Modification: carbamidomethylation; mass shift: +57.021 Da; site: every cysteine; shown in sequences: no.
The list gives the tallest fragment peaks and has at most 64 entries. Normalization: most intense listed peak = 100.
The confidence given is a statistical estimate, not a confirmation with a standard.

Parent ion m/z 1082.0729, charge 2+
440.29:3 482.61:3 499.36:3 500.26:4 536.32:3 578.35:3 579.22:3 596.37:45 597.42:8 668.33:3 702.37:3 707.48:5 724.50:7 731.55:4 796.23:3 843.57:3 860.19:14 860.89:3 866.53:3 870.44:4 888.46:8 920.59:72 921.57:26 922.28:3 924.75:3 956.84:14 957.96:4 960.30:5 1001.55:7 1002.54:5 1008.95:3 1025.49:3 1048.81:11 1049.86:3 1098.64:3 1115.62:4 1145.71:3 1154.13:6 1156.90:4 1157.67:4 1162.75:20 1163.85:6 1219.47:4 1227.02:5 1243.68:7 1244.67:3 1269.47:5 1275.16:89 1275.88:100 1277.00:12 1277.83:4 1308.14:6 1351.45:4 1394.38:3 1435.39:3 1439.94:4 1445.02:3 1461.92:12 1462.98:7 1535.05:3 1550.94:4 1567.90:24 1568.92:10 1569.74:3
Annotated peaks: 1275.88 y12, 920.59 y9, 596.37 y6, 921.57 y9 isotope, 1567.90 b14, 1162.75 y11, 860.19 y16++, 1461.92 y13, 1277.00 y12 isotope, 1048.81 y10, 1568.92 b14 isotope, 888.46 b8, 597.42 y6 isotope, 724.50 y7, 1243.68 b11, 1462.98 y13 isotope, 1001.55 b9, 1163.85 y11 isotope, 707.48 y7-NH3, 1002.54 b9 isotope, 1439.94 b13, 1115.62 b10, 1550.94 b14-NH3, 870.44 b8-H2O, 731.55 y13++, 924.75 y17++, 499.36 y5, 578.35 y6-H2O, 1244.67 b11 isotope, 1098.64 b10-NH3, 1145.71 y11-NH3, 702.37 b7, 1049.86 y10 isotope
Likeliest peptide: LMAEGAEWLNKPVQPPGLGR [99%]
Mods: none
Mass error: +0.3 ppm
Matched intensity: 68%
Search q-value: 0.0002
Order not fixed by the main ion series: L1-A3, G5-E7, P12-V13, P16-R20

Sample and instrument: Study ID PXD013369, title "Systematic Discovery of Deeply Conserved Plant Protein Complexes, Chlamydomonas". Sampled organism(s): Chlamydomonas reinhardtii. Digestion of the proteins employed trypsin. Low-resolution MS/MS; allow 0.5 m/z on fragment masses.